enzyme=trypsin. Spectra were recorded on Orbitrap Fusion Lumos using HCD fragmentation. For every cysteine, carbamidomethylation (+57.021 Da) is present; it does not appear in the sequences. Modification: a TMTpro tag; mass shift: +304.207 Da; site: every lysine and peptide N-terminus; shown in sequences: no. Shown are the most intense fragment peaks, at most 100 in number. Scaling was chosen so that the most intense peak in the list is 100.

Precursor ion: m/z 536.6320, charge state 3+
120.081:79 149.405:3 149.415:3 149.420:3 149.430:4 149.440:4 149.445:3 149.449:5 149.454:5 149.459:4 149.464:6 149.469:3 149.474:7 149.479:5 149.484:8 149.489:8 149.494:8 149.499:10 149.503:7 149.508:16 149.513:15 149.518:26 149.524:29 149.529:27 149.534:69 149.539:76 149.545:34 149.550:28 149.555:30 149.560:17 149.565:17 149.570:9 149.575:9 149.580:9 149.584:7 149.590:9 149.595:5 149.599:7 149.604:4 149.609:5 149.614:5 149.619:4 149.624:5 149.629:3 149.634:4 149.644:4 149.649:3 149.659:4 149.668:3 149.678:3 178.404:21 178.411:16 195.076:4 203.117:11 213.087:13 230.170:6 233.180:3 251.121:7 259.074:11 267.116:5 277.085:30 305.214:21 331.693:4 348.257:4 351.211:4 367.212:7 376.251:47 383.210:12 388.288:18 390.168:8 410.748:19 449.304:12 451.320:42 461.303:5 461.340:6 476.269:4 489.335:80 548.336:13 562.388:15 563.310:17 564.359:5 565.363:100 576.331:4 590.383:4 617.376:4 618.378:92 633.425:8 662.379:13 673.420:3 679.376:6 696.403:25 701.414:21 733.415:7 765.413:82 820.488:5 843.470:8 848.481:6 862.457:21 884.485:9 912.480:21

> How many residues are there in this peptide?
8 residues.

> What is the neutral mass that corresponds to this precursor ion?
1606.874 Da, where the mass equals 3 times (m/z − 1.00728).

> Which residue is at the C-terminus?
It is lysine (K).

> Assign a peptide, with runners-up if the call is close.
  AIEM(ox)FMNK, very strong

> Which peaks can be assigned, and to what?
  120.081 Imm-F
  305.214 intact tag
  348.257 a1+
  376.251 b1+
  390.168 internal IEM(ox)
  451.320 y1+
  461.340 a2+
  489.335 b2+
  548.336 y2-NH3+
  565.363 y2+
  590.383 a3+
  618.378 b3+
  679.376 y3-NH3+
  696.403 y3+
  701.414 b4-CH4SO+
  765.413 b4+
  843.470 y4+
  848.481 b5-CH4SO+
  884.485 a5+
  912.480 b5+

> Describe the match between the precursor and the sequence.
The theoretical value, m/z 536.6309, yields a relative error of +2.1 ppm.

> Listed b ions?
b1, b2, b3, b4 and b5.

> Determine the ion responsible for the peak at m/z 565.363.
Assignment for m/z 565.363: y2+, i.e. the last 2 residues (NK), charge 1+.